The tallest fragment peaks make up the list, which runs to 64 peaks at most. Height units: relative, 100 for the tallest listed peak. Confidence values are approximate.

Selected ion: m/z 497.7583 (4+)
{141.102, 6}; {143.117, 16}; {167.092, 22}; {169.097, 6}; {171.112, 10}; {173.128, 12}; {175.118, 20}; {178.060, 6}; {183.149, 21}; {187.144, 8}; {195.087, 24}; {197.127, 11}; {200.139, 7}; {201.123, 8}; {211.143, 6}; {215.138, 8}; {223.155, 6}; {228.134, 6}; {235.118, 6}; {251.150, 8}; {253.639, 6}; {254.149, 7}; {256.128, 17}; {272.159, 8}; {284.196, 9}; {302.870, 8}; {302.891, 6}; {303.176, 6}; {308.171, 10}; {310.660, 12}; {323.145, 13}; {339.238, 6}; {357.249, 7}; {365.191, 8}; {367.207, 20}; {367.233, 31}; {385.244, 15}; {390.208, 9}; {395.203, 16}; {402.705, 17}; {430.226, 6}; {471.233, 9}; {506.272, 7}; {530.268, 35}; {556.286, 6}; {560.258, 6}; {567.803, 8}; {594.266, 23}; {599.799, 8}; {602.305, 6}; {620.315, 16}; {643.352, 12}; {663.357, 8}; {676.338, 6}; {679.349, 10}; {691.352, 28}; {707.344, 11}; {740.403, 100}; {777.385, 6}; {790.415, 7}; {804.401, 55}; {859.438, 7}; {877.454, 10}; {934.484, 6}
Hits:
* [Acetyl]-VNIHGGAVSLGHPIGM[Oxidation]SGAR - fairly confident, 90%
PTMs: acetylation on the N-terminus and oxidation on M16
Elemental formula: C84H138N28O26S
Theoretical neutral mass: 1987.0058 Da
Precursor mass error: -0.8 ppm
Share of listed intensity explained: 61%
Protein match: Acetyl-CoA acetyltransferase, mitochondrial (Acat1, Q8QZT1)
Protein positions: 371-390
Organism: Mus musculus
Peak identities: y1 (175.12), a2 (228.13), b4^2 (253.64), b2 (256.13), y3 (303.18), internal-IHG (308.17), b6^2 (310.66), internal-HGGA (323.15), internal-NIH (365.19), y4 (390.21), internal-SLGH (395.20), y8^2 (402.71), b9-18^2 (430.23), y9^2 (471.23), b4 (506.27), y6-64 (530.27), y11^2 (556.29), y12-64^2 (567.80), y6 (594.27), y12^2 (599.80), b6-18 (602.31), b6 (620.32), y7-64 (643.35), a7 (663.36), y14-17^2 (676.34), b7 (691.35), y7 (707.34), y8-64 (740.40), b8 (790.42), y8 (804.40), b9-18 (859.44), b9 (877.45), y10-64 (934.48)

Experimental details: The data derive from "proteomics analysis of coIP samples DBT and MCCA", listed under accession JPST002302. This sample is of Mus musculus origin. Conditions of this sample: treatment: anti-MCCA antibody pull-down. Proteolysis: trypsin. Acquired on Q Exactive with HCD.